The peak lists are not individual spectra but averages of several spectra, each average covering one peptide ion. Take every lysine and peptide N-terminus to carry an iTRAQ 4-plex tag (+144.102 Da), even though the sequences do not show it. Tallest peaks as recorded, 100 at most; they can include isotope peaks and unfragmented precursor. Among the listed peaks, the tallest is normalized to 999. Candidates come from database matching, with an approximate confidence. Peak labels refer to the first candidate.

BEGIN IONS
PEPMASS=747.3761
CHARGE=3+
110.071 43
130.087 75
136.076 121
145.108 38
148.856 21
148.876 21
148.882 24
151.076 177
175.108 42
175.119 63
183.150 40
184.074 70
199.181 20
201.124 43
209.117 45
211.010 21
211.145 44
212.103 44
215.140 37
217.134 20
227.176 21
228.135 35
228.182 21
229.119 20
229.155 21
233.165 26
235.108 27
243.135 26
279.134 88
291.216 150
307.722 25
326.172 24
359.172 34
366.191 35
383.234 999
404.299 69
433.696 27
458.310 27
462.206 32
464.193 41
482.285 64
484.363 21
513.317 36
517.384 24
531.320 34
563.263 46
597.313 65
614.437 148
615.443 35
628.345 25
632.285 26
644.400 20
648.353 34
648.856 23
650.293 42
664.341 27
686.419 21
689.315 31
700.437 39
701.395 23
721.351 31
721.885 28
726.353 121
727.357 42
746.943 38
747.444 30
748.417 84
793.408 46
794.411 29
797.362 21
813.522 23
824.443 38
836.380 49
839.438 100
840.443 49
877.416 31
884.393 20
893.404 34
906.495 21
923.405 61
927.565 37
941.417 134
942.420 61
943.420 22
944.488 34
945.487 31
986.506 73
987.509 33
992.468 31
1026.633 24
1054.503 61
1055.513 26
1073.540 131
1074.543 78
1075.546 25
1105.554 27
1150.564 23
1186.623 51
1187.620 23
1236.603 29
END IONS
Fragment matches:
* 175.119 = y1 +R
* 482.285 = y4 +VAH
* 597.313 = y5 +D
* 726.353 = y6 +E
* 839.438 = y7 +I
* 986.506 = y8 +F
* 1073.540 = y9 +S
* 1186.623 = y10 +L
* 464.193 = b3 +GM[Oxidation]D
* 563.263 = b4 +V
* 650.293 = b5 +S
* 797.362 = b6 +F
* 884.393 = b7 +S
* 941.417 = b8 +G
* 1054.503 = b9 +I
* 366.191 = y3-NH3
* 632.285 = b5-H2O
* 877.416 = b8-CH4SO
* 923.405 = b8-H2O
* 1236.603 = b11-H2O
* 110.071 = immonium H
* 145.108 = intact tag
* 727.357 = y6 isotope
* 840.443 = y7 isotope
* 942.420 = b8 isotope
* 943.420 = b8 2nd isotope
* 987.509 = y8 isotope
* 1055.513 = b9 isotope
* 1074.543 = y9 isotope
* 1075.546 = y9 2nd isotope
* 1187.620 = y10 isotope
Possible peptides:
1. GM[Oxidation]DVSFSGILSFIEDVAHR (0.99)
Modifications: oxidation on M2; Chemical formula: C96[13C]3H154N25[15N]O31S; Matched intensity: 31%; Residues the ladder does not order: G1-D3, V16-H18

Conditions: The sample derives from Plasmodium falciparum. The technique used to fragment the peptides was HCD.